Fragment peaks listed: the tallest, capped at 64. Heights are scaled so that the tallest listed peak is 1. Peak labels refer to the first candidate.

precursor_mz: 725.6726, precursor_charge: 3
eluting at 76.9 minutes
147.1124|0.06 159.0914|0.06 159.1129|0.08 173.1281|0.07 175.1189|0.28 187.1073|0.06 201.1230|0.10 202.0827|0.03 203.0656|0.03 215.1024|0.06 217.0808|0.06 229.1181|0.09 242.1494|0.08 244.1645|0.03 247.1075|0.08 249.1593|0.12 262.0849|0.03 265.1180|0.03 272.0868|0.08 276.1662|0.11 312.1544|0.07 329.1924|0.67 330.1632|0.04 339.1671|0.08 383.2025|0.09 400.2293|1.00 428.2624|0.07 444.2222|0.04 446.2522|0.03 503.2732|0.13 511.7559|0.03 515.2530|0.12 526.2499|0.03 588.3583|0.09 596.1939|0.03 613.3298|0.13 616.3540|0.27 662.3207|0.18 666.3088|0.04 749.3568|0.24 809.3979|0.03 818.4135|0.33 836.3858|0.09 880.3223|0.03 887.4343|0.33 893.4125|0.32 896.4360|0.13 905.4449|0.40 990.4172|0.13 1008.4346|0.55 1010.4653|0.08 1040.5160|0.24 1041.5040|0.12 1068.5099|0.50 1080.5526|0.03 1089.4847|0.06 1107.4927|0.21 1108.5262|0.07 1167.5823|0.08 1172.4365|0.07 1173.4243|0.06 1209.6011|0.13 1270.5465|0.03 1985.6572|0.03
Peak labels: 400.2293 = y3, 1008.4346 = y9, 1068.5099 = b10, 905.4449 = b9, 887.4343 = b9-H2O, 818.4135 = b8, 893.4125 = y8, 175.1189 = y1, 616.3540 = b6, 1040.5160 = a10, 749.3568 = y6, 1107.4927 = y10, 662.3207 = y5, 990.4172 = y9-H2O, 503.2732 = b5, 515.2530 = y4, 201.1230 = internal-IS, 588.3583 = a6, 383.2025 = y3-NH3, 836.3858 = y7, 1167.5823 = b11, 173.1281 = internal-IS-CO, 1089.4847 = y10-H2O, 187.1073 = internal-VD-CO, 215.1024 = internal-VD, 444.2222 = b9-H2O++, 203.0656 = internal-SD, 1270.5465 = y11, 526.2499 = b10-NH3++, 446.2522 = b4
Candidates:
* RAAFGISDSYVDGSSFDPQR | 0.99
Modified residues: none; Chemical formula: C94H139N27O33; Calculated monoisotopic mass: 2174.0029 Da; Precursor error: -3.2 ppm; Share of listed intensity explained: 68%; Measured neutral mass: 2173.996 Da; Stretches of unproven order: R1-F4, S7-D8, P18-Q19

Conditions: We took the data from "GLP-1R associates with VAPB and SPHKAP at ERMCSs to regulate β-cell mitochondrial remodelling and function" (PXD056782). The analysed material came from Rattus norvegicus. Sample details: material: beta cell line (insulinoma cells); extract: anti-FLAG co-immunoprecipitate, on-bead tryptic digest. The digesting enzyme was trypsin. Precursors were fragmented using HCD; instrument: Q Exactive.